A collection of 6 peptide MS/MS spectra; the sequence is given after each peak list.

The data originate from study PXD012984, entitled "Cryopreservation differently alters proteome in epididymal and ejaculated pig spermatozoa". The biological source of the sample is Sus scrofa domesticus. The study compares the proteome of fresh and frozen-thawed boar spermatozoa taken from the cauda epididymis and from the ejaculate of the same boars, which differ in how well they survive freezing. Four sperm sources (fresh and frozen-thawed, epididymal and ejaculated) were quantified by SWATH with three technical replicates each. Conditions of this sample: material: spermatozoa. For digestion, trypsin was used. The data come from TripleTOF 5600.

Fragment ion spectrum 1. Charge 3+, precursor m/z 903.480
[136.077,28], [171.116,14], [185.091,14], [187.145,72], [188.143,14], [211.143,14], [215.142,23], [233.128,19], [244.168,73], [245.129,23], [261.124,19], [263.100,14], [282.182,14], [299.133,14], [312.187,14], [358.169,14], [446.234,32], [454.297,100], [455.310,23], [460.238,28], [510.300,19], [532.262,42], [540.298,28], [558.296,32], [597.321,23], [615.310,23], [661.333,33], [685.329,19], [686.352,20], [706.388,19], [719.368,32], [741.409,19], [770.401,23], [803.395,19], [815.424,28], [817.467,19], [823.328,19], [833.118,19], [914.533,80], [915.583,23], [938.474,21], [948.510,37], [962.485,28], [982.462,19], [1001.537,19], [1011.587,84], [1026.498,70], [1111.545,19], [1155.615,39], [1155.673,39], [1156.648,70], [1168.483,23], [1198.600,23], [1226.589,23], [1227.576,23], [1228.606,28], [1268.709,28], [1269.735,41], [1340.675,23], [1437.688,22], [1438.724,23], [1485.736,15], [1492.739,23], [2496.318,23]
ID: TIPYSDKLFEM[+15.9949]VLGSPPYTVPLPK - 90%
Intensity explained: 30%
Bond coverage: 9 of 23
Order not shown by the fragments: T1-I2, Y4-V12, G14-S15, Y18-V20, P21-L22, P23-K24
Assignments: y2 = 244.168, y4 = 454.297, y7 = 817.467, y8 = 914.533, y9 = 1011.587, y11 = 1155.615, y12 = 1268.709, b2 = 215.142, b3 = 312.187, a2 = 187.145, imm. Y = 136.077

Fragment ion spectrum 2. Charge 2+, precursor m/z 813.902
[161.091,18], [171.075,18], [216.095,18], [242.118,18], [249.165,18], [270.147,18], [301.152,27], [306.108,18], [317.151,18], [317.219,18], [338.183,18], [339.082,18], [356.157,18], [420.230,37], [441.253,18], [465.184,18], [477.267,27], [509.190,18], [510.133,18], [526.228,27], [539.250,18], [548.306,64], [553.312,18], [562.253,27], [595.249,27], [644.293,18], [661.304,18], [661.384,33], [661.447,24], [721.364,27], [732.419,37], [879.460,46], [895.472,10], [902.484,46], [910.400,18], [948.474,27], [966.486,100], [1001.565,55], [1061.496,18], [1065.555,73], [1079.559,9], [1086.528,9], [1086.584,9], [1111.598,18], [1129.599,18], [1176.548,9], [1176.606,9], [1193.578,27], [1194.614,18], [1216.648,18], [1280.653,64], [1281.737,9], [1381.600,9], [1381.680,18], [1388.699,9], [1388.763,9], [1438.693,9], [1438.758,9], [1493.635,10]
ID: STGTSQVSM[+15.9949]ALAGATTK - 99%
Intensity explained: 52%
Bond coverage: 10 of 16
Order not shown by the fragments: S1-T2, S5-Q6, G13-K17
Assignments: y5 = 477.267, y6 = 548.306, y7 = 661.384, y8 = 732.419, y9 = 879.460, y10 = 966.486, y11 = 1065.555, y13 = 1280.653, y14 = 1381.680, y15 = 1438.693, b6 = 562.253, b7 = 661.304, y10-CH4SO = 902.484, y10-H2O = 948.474, y12-NH3 = 1176.606, y13-CH4SO = 1216.648, b2-H2O = 171.075, b7-NH3 = 644.293, b11-H2O = 1061.496, a2 = 161.091, internal-SQ = 216.095, internal-SM[+15.9949]A = 306.108

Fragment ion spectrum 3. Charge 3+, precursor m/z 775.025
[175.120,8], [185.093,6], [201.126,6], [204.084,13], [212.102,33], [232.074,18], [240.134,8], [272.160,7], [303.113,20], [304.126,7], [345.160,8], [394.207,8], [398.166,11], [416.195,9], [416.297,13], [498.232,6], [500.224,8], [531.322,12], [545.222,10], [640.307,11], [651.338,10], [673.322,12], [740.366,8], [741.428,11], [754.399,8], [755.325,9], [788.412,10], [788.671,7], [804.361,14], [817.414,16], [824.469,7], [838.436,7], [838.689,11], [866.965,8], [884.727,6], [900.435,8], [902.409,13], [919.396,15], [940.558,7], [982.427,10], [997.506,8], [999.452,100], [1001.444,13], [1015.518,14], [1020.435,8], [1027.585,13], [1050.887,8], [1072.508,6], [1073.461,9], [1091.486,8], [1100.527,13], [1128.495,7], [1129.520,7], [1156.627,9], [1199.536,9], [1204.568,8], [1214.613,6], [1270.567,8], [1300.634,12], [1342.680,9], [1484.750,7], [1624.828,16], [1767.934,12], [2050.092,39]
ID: DATQEPTPAAAAAEPFDNSTYR - 90%
Intensity explained: 28%
Bond coverage: 9 of 21
Order not shown by the fragments: D1-E5, P6-A11, N18-Y21
Assignments: y1 = 175.120, y5 = 640.307, y6 = 755.325, y7 = 902.409, y8 = 999.452, y8²⁺ = 500.224, y9 = 1128.495, y10 = 1199.536, y11 = 1270.567, b5 = 545.222, y8-NH3 = 982.427, b4-H2O = 398.166, internal-PAA = 240.134

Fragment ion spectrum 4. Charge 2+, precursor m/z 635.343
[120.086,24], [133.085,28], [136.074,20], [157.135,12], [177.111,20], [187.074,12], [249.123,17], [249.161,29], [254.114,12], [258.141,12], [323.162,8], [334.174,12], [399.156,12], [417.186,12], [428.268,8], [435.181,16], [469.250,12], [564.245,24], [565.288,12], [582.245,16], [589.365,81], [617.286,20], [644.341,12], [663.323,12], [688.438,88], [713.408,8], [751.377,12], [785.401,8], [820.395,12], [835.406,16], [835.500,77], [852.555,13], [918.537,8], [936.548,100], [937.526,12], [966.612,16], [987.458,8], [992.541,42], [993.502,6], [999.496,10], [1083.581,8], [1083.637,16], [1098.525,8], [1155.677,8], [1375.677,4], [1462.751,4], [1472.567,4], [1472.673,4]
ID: ADFTFVSLLTR - 99%
Intensity explained: 51%
Bond coverage: 5 of 10
Protein: Dynein axonemal heavy chain 1 (DNAH1, A0A4X1VNC1)
Taxon: Sus scrofa
Order not shown by the fragments: A1-D2, S7-R11
Assignments: y5 = 589.365, y6 = 688.438, y7 = 835.500, y8 = 936.548, y9 = 1083.637, b2 = 187.074, b4 = 435.181, b5 = 582.245, y8-H2O = 918.537, b5-H2O = 564.245, b6-H2O = 663.323, internal-FT = 249.123, internal-FVS = 334.174

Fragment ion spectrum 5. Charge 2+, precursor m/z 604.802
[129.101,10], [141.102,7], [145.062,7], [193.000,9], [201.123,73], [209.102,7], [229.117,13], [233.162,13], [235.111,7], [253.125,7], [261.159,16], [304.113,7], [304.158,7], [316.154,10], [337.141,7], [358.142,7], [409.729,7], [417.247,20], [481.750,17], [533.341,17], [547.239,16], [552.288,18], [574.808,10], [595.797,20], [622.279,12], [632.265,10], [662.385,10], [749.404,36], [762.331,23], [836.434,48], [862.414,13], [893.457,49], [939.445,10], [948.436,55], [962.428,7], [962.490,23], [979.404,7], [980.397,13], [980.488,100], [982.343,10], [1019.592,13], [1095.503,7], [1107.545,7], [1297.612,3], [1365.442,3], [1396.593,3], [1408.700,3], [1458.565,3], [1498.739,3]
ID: DLSGSSESSLVK - 90%
Intensity explained: 55%
Bond coverage: 5 of 11
Order not shown by the fragments: D1-L2, E7-K12
Assignments: y6 = 662.385, y7 = 749.404, y8 = 836.434, y9 = 893.457, y10 = 980.488, b2 = 229.117, b3 = 316.154, b6 = 547.239, y1-H2O = 129.101, y10-H2O = 962.490, y10-H2O²⁺ = 481.750, a2 = 201.123, prec-H2O²⁺ = 595.797, internal-SG = 145.062, internal-SSE = 304.113

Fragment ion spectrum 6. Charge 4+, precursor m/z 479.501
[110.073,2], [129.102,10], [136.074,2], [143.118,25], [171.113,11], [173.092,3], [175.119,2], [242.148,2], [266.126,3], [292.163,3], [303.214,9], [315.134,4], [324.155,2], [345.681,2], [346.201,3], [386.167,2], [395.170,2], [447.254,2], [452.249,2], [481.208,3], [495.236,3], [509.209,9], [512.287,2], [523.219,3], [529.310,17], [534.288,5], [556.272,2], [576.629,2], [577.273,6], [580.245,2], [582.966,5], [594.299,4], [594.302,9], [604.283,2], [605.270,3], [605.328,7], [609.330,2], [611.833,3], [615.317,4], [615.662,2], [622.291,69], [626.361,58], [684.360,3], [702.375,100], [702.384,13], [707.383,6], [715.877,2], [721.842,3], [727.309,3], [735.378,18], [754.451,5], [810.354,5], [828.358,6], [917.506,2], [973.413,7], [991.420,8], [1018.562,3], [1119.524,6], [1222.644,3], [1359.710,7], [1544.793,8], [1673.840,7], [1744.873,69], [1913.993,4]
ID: AVAENAHGFTYKPPEKR - 99%
Intensity explained: 43%
Bond coverage: 14 of 16
Order not shown by the fragments: G8-F9, P14-E15
Assignments: y1 = 175.119, y2 = 303.214, y4 = 529.310, y5 = 626.361, y6 = 754.451, y7 = 917.506, y8 = 1018.562, y10 = 1222.644, y10²⁺ = 611.833, y11 = 1359.710, y12²⁺ = 715.877, y13 = 1544.793, y14 = 1673.840, y15 = 1744.873, y16³⁺ = 615.317, b2 = 171.113, b3 = 242.148, b6 = 556.272, y4-NH3 = 512.287, y5-NH3 = 609.330, a2 = 143.118, internal-AHG = 266.126, internal-YK = 292.163, internal-PPE = 324.155, internal-AENA = 386.167, internal-KPPE = 452.249, imm. H = 110.073, imm. Y = 136.074